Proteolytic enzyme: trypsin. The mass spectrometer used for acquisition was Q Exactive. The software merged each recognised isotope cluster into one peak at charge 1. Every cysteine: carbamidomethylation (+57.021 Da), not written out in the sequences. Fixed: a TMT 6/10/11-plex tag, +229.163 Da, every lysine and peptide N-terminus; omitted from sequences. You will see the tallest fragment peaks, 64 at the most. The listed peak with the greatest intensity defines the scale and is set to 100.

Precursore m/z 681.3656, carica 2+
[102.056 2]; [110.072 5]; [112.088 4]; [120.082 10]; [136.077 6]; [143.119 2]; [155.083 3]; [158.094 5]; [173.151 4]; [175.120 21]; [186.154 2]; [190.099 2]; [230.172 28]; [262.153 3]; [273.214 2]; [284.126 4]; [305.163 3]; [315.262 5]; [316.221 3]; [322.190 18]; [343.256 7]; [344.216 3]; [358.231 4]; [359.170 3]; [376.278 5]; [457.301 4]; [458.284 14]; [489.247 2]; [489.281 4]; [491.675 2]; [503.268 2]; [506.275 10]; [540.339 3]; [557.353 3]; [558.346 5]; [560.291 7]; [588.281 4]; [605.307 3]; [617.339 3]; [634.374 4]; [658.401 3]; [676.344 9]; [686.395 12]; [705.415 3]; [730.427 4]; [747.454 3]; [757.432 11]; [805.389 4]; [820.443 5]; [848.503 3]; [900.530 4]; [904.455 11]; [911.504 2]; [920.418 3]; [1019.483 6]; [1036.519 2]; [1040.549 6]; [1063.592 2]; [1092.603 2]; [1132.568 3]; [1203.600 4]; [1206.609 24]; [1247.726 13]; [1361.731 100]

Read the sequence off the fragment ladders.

Precursor: m/z 681.3656; charge: 2+; neutral mass: 1360.717 Da.

y fragments, read from the C-terminus, starting with one water and one proton (19.018):
y1 175.120: +156.102 = R
y2 322.190: +147.070 = F
y(n) 605.307: +283.117 = maybe P + W; order not shown
y(n) 676.344: +71.037 = A
y(n) 805.389: +129.045 = E
y(n) 904.455: +99.066 = V
y(n) 1019.483: +115.028 = D
What remains between the final y ion and the whole peptide (MH+)? 342.24 = L/I with the terminal +229.16

b fragments, read from the N-terminus, starting with one proton (1.007):
b1 343.256: +342.249 = L/I with the terminal +229.16
b2 458.284: +115.028 = D
b3 557.353: +99.069 = V
b4 686.395: +129.042 = E
b5 757.432: +71.037 = A
b7 911.504: +154.072 = maybe G + P; order not shown
b8 1040.549: +129.045 = E
Between the last b ion and the whole peptide (MH+ - H2O): 303.16 = maybe F + R; order not shown

Combined: LDVEA<154.072>EFR. These steps give only the mass of each gap. L = Leu or Ile.

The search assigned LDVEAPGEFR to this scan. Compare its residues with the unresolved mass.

154.072 Da is PG, whose residues add up to 154.074.
The whole peptide comes to 1360.719 Da, against 1360.717 measured.

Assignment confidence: 0.99
Annotation:
ion	m/z
y(1)	175.120
y(2)	322.190
y(5)	605.307
y(6)	676.344
y(7)	805.389
y(8)	904.455
y(9)	1019.483
b(1)	343.256
b(2)	458.284
b(3)	557.353
b(4)	686.395
b(5)	757.432
b(7)	911.504
b(8)	1040.549
y(1)-NH3	158.094
y(2)-NH3	305.163
y(5)-NH3	588.281
a(1)	315.262
a(4)	658.401
parent	1361.731
internal-PGE	284.126
immonium E	102.056
immonium R-NH3	112.088
immonium F	120.082
tag ion	230.172